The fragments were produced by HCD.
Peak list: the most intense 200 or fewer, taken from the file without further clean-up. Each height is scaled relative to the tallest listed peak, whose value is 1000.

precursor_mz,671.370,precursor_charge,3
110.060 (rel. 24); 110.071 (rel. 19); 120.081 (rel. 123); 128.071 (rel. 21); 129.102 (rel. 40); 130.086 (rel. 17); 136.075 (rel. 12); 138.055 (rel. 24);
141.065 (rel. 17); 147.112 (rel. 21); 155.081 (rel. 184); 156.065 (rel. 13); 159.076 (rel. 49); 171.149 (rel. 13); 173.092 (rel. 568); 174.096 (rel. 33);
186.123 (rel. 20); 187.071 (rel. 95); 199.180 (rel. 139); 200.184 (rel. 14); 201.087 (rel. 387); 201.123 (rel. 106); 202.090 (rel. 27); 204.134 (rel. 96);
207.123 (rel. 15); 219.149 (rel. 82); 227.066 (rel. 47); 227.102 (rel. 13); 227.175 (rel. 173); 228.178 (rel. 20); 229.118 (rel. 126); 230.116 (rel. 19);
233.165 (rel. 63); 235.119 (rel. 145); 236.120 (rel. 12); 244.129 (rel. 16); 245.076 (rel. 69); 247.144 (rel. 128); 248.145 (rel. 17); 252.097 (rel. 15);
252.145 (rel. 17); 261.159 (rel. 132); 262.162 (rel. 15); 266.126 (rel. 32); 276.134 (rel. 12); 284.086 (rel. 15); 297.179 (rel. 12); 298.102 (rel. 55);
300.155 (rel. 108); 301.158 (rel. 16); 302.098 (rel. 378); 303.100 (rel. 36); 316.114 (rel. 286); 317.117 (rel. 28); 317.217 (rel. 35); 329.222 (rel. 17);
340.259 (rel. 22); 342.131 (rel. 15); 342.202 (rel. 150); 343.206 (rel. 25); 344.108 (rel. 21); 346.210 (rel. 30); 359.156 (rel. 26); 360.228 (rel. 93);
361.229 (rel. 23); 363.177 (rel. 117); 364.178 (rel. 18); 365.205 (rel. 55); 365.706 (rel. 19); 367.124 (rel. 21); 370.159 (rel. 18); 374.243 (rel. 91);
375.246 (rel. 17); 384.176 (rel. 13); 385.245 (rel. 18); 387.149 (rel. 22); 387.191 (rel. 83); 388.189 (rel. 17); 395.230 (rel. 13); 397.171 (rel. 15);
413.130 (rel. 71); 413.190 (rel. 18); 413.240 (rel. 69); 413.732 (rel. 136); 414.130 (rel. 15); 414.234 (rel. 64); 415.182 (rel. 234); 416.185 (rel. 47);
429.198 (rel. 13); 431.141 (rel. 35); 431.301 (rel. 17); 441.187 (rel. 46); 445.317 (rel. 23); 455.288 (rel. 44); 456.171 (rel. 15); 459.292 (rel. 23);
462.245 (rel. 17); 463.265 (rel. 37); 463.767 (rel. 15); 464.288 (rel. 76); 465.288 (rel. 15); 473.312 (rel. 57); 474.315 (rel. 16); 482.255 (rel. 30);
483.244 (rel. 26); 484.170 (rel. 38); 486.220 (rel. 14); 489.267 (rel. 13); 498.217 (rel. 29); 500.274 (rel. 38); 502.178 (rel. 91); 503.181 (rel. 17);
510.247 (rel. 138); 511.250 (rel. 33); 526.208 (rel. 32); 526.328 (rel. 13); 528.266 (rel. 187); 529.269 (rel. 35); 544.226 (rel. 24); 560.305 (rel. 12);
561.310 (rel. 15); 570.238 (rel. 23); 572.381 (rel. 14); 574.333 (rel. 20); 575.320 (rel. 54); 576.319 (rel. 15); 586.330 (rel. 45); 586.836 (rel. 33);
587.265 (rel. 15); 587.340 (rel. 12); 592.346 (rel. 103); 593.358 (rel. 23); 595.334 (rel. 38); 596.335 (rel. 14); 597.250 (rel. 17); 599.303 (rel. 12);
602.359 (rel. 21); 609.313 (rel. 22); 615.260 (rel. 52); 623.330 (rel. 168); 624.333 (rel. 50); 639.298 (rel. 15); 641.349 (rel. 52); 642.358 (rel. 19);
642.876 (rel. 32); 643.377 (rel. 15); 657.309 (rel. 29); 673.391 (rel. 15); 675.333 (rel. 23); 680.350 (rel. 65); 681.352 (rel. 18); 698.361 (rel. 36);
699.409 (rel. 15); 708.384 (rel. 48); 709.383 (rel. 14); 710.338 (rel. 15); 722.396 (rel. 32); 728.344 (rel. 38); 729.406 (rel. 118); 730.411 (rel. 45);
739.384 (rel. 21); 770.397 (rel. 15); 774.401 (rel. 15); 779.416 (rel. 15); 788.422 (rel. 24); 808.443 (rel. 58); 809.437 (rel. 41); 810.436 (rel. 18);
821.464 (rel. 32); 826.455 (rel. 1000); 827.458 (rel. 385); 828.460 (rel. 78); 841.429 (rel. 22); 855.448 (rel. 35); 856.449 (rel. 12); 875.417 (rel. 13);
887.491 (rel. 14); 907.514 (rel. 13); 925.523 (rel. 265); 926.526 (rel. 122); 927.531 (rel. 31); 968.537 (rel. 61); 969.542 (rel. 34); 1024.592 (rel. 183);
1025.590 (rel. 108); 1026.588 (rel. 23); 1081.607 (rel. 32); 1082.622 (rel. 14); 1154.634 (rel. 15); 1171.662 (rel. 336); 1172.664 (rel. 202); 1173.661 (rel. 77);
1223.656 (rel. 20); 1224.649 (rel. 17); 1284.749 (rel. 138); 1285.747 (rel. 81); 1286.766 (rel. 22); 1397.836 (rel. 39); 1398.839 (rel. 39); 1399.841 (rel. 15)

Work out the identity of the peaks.
147.112	y(1)
204.134	y(2)
317.217	y(3)
464.288	y(4)
592.346	y(5)
729.406	y(6)
365.205	y(6)++
826.455	y(7)
413.732	y(7)++
925.523	y(8)
463.265	y(8)++
1024.592	y(9)
1171.662	y(10)
586.330	y(10)++
1284.749	y(11)
642.876	y(11)++
1397.836	y(12)
201.087	b(2)
316.114	b(3)
387.149	b(4)
502.178	b(5)
615.260	b(6)
728.344	b(7)
841.429	b(8)
129.102	y(1)-H2O
130.086	y(1)-NH3
186.123	y(2)-H2O
575.320	y(5)-NH3
809.437	y(7)-NH3
1154.634	y(10)-NH3
298.102	b(3)-H2O
484.170	b(5)-H2O
597.250	b(6)-H2O
710.338	b(7)-H2O
173.092	a(2)
359.156	a(4)
587.265	a(6)
159.076	internal-DA-CO
187.071	internal-DA
199.180	internal-IL-CO
201.123	internal-DI-CO
207.123	internal-PH-CO
219.149	internal-FV-CO
227.066	internal-ED-H2O
227.175	internal-IL
229.118	internal-DI
233.165	internal-IF-CO
235.119	internal-PH
245.076	internal-ED
247.144	internal-FV
261.159	internal-IF
266.126	internal-HQ
276.134	internal-QF
300.155	internal-ADI
302.098	internal-DAD
340.259	internal-ILI
342.202	internal-DIL
346.210	internal-FVV
360.228	internal-IFV
363.177	internal-PHQ
374.243	internal-LIF
413.190	internal-HQF
413.240	internal-ADIL
415.182	internal-DADI
431.141	internal-EDAD
455.288	internal-DILI
462.245	internal-VPHQ
473.312	internal-LIFV
510.247	internal-PHQF
623.330	internal-PHQFI
680.350	internal-PHQFIG
110.071	imm. H
120.081	imm. F
174.096	a(2) isotope
200.184	internal-IL-CO isotope
202.090	b(2) isotope
228.178	internal-IL isotope
236.120	internal-PH isotope
248.145	internal-FV isotope
262.162	internal-IF isotope
301.158	internal-ADI isotope
303.100	internal-DAD isotope
317.117	b(3) isotope
343.206	internal-DIL isotope
361.229	internal-IFV isotope
364.178	internal-PHQ isotope
365.706	y(6)++ isotope
375.246	internal-LIF isotope
414.234	y(7)++ isotope
416.185	internal-DADI isotope
463.767	y(8)++ isotope
465.288	y(4) isotope
474.315	internal-LIFV isotope
503.181	b(5) isotope
511.250	internal-PHQF isotope
576.319	y(5)-NH3 isotope
586.836	y(10)++ isotope
587.340	y(10)++ 2nd isotope
624.333	internal-PHQFI isotope
643.377	y(11)++ isotope
681.352	internal-PHQFIG isotope
730.411	y(6) isotope
810.436	y(7)-NH3 isotope
827.458	y(7) isotope
828.460	y(7) 2nd isotope
926.526	y(8) isotope
927.531	y(8) 2nd isotope
1025.590	y(9) isotope
1026.588	y(9) 2nd isotope
1172.664	y(10) isotope
1173.661	y(10) 2nd isotope
1285.747	y(11) isotope
1398.839	y(12) isotope
1399.841	y(12) 2nd isotope

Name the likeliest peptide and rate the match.
AEDADILIFVVPHQFIGK
Probability: 0.90

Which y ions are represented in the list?
y1, y2, y3, y4, y5, y6, y7, y8, y9, y10, y11 and y12.

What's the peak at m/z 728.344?
The identity of the m/z 728.344 peak is b(7): the first 7 residues (AEDADIL), charge 1+.

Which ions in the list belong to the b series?
b2, b3, b4, b5, b6, b7 and b8.